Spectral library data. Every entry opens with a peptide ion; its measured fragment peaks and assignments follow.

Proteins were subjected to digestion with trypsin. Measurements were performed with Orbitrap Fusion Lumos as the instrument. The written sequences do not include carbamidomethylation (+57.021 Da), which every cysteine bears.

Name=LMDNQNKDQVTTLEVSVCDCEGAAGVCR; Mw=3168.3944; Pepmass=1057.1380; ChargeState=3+
133.043   8% [imm C(cam)]
169.133   15%
175.119   20% [y1+]
183.112   5% [internal VT-H2O]
185.091   7%
187.144   6% [internal TL-CO]
201.122   4% [internal VT]
215.139   9% [internal TL]
217.137   14% [a2+]
243.131   11% [internal LE]
244.092   6% [internal DQ]
245.131   6% [b2+]
276.064   7% [internal CD]
298.139   5%
298.176   5%
318.122   9% [y2-NH3+]
335.150   21% [y2+]
344.180   5% [internal TLE]
347.101   3% [internal CEG]
360.160   6% [b3+]
436.097   5% [internal CDC]
445.231   5% [internal TTLE]
472.322   14%
474.202   4% [b4+]
491.238   38% [y4+]
562.275   32% [y5+]
563.756   4%
568.264   3%
601.366   16%
602.258   6% [b5+]
602.370   24%
633.310   11% [y6+]
685.818   11% [b12-H2O++]
690.334   60% [y7+]
694.831   4% [b12++]
716.303   6% [b6+]
819.380   18% [y8+]
843.362   4%
844.385   4% [b7+]
942.411   7% [b8-NH3+]
959.425   12% [b8+]
979.405   56% [y9+]
981.398   7%
1039.595   80%
1040.579   100%
1087.484   39% [b9+]
1094.427   41% [y10+]
1169.534   6% [b10-NH3+]
1186.536   21%
1186.551   10% [b10+]
1188.556   4%
1237.461   5%
1238.447   4%
1252.559   5%
1254.463   87% [y11+]
1256.458   24%
1287.593   6% [b11+]
1352.615   34%
1353.525   37% [y12+]
1371.644   16%
1440.562   77% [y13+]
1539.626   23% [y14+]
1668.661   4% [y15+]
1669.684   6%
Conf.: 0.99

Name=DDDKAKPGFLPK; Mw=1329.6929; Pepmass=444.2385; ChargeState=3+
101.107   3% [imm K]
116.070   6%
120.081   8% [imm F]
129.102   100% [y1-H2O+]
130.086   13% [y1-NH3+]
143.118   3%
147.113   21% [y1+]
155.081   13% [internal PG]
159.076   3%
172.108   4%
185.055   34%
200.139   8% [internal KA]
203.066   20% [a2+]
209.091   4%
226.119   11%
226.155   17% [y2-H2O+]
227.138   3% [y2-NH3+]
231.061   19% [b2+]
244.130   9% [internal DK]
244.165   68% [y2+]
297.155   5%
302.149   35% [internal PGF]
310.648   4%
315.164   8% [internal DKA]
323.135   3%
323.531   4%
328.234   4% [internal KAK]
346.086   5% [b3+]
357.249   10% [y3+]
387.239   19%
415.234   25% [internal PGFL]
430.187   6%
456.174   5% [b4-H2O+]
472.763   3%
473.735   5%
493.312   4% [y9++]
493.813   4% [y9++ iso1]
504.313   4% [y4+]
521.767   4%
522.259   4%
527.206   15% [b5-H2O+]
543.328   4%
545.217   20% [b5+]
561.337   26% [y5+]
578.801   4%
586.368   4%
619.284   4%
620.287   9%
658.391   89% [y6+]
673.305   7%
717.339   18%
742.452   4%
744.407   7%
857.496   23%
972.507   4%
974.454   11% [b9+]
974.467   4%
1059.548   26%
1083.621   7% [y10-NH3+]
1100.643   25% [y10+]
1198.651   3% [y11-NH3+]
1215.669   5% [y11+]
1215.679   7%
1331.697   12%
Conf.: 0.99

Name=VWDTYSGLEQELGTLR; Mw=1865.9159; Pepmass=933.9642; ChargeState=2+
120.080   11%
127.086   35%
130.064   4%
132.080   5%
136.076   13% [imm Y]
159.091   14% [imm W]
175.119   16% [y1+]
187.087   13%
189.087   8% [internal DT-CO]
199.071   2% [internal DT-H2O]
213.139   3%
217.081   18% [internal DT]
223.107   3% [internal YS-CO]
237.123   5% [internal TY-CO]
244.165   10%
251.102   4% [internal YS]
258.159   25% [a2+]
265.118   2% [internal TY]
285.087   4%
286.154   23% [b2+]
288.203   4% [y2+]
302.113   15% [internal WD]
320.123   10%
334.134   3%
336.118   3%
362.134   5% [internal DTY-H2O]
368.125   5%
376.198   4%
380.145   2% [internal DTY]
385.150   11% [internal WDT-H2O]
389.251   3% [y3+]
401.181   15% [b3+]
403.159   9% [internal WDT]
407.229   3%
446.269   14% [y4+]
457.208   2%
484.220   4% [b4-H2O+]
502.228   6% [b4+]
520.223   3%
535.287   5%
559.355   17% [y5+]
619.278   3%
637.289   3%
688.402   10% [y6+]
794.385   5%
799.432   4% [y7-NH3+]
816.456   26% [y7+]
851.405   2%
907.468   3%
927.489   4% [y8-H2O+]
945.497   35% [y8+]
997.475   4%
1022.486   9%
1058.571   10%
1059.587   4%
1098.561   3%
1115.601   57% [y10+]
1169.567   10%
1184.626   5% [y11-H2O+]
1202.634   100% [y11+]
1365.698   17% [y12+]
1466.738   26% [y13+]
1563.759   7% [y14-H2O+]
1581.772   37% [y14+]
Conf.: 0.99

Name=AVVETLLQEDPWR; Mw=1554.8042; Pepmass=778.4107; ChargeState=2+
129.102   4%
136.075   7%
143.117   10% [a2+]
147.112   5%
171.113   11% [b2+]
175.119   6% [y1+]
183.149   19%
185.091   7%
199.180   60%
211.144   10%
213.087   13%
227.175   16%
229.117   8%
230.150   14%
258.144   14%
268.166   6%
270.181   4% [b3+]
276.153   6%
308.160   9%
308.197   5%
326.170   12%
342.200   11%
374.171   3%
397.208   4%
423.222   27%
439.252   4%
458.250   38% [y3+]
471.221   12%
489.236   8%
520.275   23%
560.280   7%
573.278   4% [y4+]
582.249   4%
599.316   8%
617.328   70%
697.278   4%
702.320   4% [y5+]
776.350   8%
780.390   30%
830.376   17% [y6+]
883.430   7%
889.442   8%
895.417   5%
907.413   8%
917.461   4%
943.460   23% [y7+]
986.456   8%
1004.466   57%
1008.504   5%
1056.545   11% [y8+]
1070.477   6%
1139.536   6%
1149.524   8%
1157.585   11% [y9+]
1167.527   44%
1186.597   4%
1224.584   4%
1264.588   9%
1286.628   11% [y10+]
1361.645   7%
1385.699   4% [y11+]
1668.783   3%
1686.798   13%
1783.849   100%
Conf.: 0.99

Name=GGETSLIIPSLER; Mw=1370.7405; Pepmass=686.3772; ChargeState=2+
175.119   4% [y1+]
185.092   4%
185.165   2%
201.105   1%
213.087   40%
244.093   1% [b3+]
280.166   2%
298.174   3%
312.155   2%
326.170   48%
345.139   1% [b4+]
370.208   1%
379.234   2%
397.244   8%
415.163   2%
425.239   3%
527.244   2% [b6-H2O+]
533.282   5%
573.248   1%
584.303   1% [y5-NH3+]
601.239   1%
601.331   10% [y5+]
714.414   8% [y6+]
719.347   4%
827.498   11% [y7+]
850.384   4%
903.414   2%
912.433   1%
913.444   2%
929.425   2%
930.414   5%
940.582   4% [y8+]
947.438   100%
1027.615   4% [y9+]
1046.505   6%
1159.587   4%
1274.620   1%
1275.606   1%
Conf.: 0.99